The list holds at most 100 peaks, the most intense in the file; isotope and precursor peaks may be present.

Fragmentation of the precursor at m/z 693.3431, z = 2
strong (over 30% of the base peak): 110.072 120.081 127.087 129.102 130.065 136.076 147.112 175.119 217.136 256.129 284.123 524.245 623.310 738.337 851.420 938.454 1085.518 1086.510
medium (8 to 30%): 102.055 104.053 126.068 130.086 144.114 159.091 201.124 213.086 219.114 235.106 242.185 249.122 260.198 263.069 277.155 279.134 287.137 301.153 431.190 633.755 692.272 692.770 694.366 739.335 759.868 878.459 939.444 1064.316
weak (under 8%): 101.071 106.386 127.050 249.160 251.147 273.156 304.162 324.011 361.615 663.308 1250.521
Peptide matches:
1. (carb)-KEFSIDVGYER, probability 90%
Mods: carbamylation on the N-terminus
Precursor mass error: +6.7 ppm
Intensity explained: 50%
Cleavages seen: 8 of 10
Protein: Actin-related protein 3 (ACTR3, P61158)
Protein positions: 265-275
Protein's organism: Homo sapiens
Neutral mass: 1384.672 Da
Order not fixed by the main ion series: K1-E2, G8-Y9
Peak annotations: 102.055 Imm-E | 120.081 Imm-F | 136.076 Imm-Y | 144.114 a1 | 175.119 y1 | 201.124 int(SI) | 235.106 int(FS) | 273.156 a2 | 284.123 b2-NH3 | 287.137 y2-NH3 | 301.153 b2 | 304.162 y2 | 431.190 b3-NH3 | 524.245 y4 | 623.310 y5 | 738.337 y6 | 739.335 y6+i | 851.420 y7 | 938.454 y8 | 1085.518 y9

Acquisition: Sample: Homo sapiens. Digestion was done with trypsin. Which fragmentation method? HCD.